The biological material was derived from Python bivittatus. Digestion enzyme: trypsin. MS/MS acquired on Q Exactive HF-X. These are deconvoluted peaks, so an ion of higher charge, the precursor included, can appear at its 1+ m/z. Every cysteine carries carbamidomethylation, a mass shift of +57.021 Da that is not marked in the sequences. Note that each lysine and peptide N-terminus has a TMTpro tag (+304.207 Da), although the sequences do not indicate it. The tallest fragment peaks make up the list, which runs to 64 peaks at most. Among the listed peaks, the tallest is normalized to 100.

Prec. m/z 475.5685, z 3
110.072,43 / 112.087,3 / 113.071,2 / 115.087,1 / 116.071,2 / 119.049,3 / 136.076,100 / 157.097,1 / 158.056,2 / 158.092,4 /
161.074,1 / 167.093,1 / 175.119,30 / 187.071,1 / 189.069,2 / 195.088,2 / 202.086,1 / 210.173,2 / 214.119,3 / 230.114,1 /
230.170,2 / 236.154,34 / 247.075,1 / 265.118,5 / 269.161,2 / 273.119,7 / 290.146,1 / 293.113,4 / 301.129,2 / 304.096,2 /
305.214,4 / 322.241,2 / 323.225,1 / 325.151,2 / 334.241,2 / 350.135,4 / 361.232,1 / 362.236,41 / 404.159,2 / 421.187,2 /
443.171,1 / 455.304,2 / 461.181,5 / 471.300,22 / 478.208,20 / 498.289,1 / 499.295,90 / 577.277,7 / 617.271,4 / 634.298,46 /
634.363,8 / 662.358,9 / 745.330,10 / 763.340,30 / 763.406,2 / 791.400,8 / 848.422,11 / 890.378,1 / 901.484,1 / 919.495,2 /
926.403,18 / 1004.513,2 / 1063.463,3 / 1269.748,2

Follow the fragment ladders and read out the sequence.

The uncharged mass of the precursor at m/z 475.5685 (3+) is 1423.684 Da.

y ladder from the C-terminus, baseline water + proton = 19.018:
y1 175.119: +156.101 = R
y2 290.146: +115.027 = D
y3 421.187: +131.041 = M
y4 478.208: +57.021 = G
y5 577.277: +99.069 = V
y6 634.298: +57.021 = G
y7 763.340: +129.042 = E
y8 926.403: +163.063 = Y
y9 1063.463: +137.060 = H
Last y ion to whole peptide (MH+): 361.23 = G with the terminal +304.21

b ions: N-terminus first, starting mass one proton (1.007):
b1 362.236: +361.229 = G with the terminal +304.21
b2 499.295: +137.059 = H
b3 662.358: +163.063 = Y
b4 791.400: +129.042 = E
b5 848.422: +57.022 = G
b? 1004.513: +156.091 = a mass that would fit R, or G + V
Gap between the last b ion and the whole peptide (MH+, less water): 402.17 = an unresolved gap

The assignment is GHYEGVGMDR, and calculation gives its mass as 1423.684 Da.

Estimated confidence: 99%
Ions assigned: 110.072 -> imm. H, 112.087 -> imm. R-NH3, 136.076 -> imm. Y, 157.097 -> internal-GV, 158.092 -> y1-NH3, 161.074 -> internal-GM-CO, 175.119 -> y1, 187.071 -> internal-EG, 189.069 -> internal-GM, 214.119 -> internal-GVG, 247.075 -> internal-MD, 265.118 -> internal-YE-CO, 273.119 -> y2-NH3, 290.146 -> y2, 293.113 -> internal-YE, 301.129 -> internal-HY, 304.096 -> internal-GMD, 305.214 -> whole tag, 334.241 -> a1, 350.135 -> internal-YEG, 362.236 -> b1, 404.159 -> y3-NH3, 421.187 -> y3, 461.181 -> y4-NH3, 471.300 -> a2, 478.208 -> y4, 499.295 -> b2, 577.277 -> y5, 617.271 -> y6-NH3, 634.298 -> y6, 634.363 -> a3, 662.358 -> b3, 745.330 -> y7-H2O, 763.340 -> y7, 763.406 -> a4, 791.400 -> b4, 848.422 -> b5, 926.403 -> y8, 1004.513 -> b7, 1063.463 -> y9